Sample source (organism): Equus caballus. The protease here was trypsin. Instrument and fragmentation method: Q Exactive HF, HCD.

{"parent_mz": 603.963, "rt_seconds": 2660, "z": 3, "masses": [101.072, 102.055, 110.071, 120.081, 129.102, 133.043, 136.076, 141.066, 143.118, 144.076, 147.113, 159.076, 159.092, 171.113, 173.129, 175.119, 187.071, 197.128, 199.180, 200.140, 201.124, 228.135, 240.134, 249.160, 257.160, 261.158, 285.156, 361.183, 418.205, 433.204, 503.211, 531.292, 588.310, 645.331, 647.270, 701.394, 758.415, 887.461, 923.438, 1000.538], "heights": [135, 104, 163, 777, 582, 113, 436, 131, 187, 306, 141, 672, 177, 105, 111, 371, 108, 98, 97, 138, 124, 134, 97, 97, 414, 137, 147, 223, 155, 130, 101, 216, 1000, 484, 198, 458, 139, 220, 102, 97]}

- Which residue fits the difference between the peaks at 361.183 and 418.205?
  Observed difference: 57.022. Matching residue: glycine (G). Residue mass: 57.021.

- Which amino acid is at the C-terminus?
  R, that is, arginine.

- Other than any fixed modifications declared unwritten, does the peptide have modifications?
  Yes, specifically carbamidomethylation on E15.

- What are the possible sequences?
  DAFQNAYLELGGLGE[Carbamidomethyl]R [good, 90%]

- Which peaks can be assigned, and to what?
  imm Q (101.072), imm E (102.055), imm F (120.081), imm Y (136.076), internal LG-CO (143.118), a2 (159.076), internal LG (171.113), y1 (175.119), b2 (187.071), internal LGG (228.135), internal GGLG (285.156), y2 (361.183), y3 (418.205), y4 (531.292), y5 (588.310), y6 (645.331), y7 (758.415), y8 (887.461), y9 (1000.538)

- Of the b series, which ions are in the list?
  b2.

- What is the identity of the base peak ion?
  Peak m/z 588.310 -> y5: the last 5 residues (GLGER), charge 1+.

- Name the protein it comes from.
  Sodium/potassium-transporting ATPase subunit alpha-1 (ATP1A1, P18907), residues 534 to 549.

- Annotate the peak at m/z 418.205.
  m/z 418.205 is due to y3, that is, the last 3 residues (GER), charge 1+.